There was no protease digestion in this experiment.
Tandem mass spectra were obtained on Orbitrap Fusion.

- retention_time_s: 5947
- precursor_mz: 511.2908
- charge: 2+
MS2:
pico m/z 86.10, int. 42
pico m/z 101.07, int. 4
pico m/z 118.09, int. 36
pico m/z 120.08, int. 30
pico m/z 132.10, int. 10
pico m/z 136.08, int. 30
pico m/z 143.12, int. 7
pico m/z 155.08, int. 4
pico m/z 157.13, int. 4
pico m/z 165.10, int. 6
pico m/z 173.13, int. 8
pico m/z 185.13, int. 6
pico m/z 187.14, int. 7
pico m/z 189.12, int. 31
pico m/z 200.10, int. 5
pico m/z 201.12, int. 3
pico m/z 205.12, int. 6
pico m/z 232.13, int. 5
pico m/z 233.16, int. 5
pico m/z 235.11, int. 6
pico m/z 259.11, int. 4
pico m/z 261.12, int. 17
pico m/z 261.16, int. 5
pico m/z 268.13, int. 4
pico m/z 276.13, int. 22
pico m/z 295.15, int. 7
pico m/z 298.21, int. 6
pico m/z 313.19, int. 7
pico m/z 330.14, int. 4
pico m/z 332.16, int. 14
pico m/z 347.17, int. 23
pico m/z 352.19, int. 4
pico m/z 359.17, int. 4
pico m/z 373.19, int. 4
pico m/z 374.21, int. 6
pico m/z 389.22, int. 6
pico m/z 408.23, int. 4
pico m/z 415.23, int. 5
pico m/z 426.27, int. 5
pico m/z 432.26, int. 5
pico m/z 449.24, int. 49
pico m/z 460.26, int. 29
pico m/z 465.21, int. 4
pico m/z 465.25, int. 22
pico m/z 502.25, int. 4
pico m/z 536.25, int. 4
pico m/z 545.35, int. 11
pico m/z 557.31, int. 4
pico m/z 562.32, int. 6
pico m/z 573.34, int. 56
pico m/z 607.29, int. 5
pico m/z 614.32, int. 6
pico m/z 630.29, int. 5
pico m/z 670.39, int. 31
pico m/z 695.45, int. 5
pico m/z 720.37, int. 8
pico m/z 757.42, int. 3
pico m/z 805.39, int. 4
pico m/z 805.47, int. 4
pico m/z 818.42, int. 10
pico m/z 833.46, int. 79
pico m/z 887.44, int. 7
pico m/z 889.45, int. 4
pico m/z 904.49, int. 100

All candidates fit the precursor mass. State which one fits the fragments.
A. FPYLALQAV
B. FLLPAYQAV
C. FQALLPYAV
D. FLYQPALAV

FQALLPYAV, option C. The number of matched b and y ions is 4 for A, 5 for B, 12 for C and 6 for D.

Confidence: very strong
Assigned peaks: 86.10 = immonium L/I, 101.07 = immonium Q, 118.09 = y1, 120.08 = immonium F, 136.08 = immonium Y, 157.13 = internal-AL-CO, 185.13 = internal-AL, 189.12 = y2, 200.10 = internal-QA, 235.11 = internal-YA, 259.11 = b2-NH3, 261.12 = internal-PY, 276.13 = b2, 298.21 = internal-ALL, 313.19 = internal-QAL, 330.14 = b3-NH3, 332.16 = internal-PYA, 347.17 = b3, 352.19 = y3, 374.21 = internal-LPY, 426.27 = internal-QALL, 432.26 = a4, 449.24 = y4, 460.26 = b4, 545.35 = a5, 562.32 = y5, 573.34 = b5, 670.39 = b6, 833.46 = b7, 904.49 = b8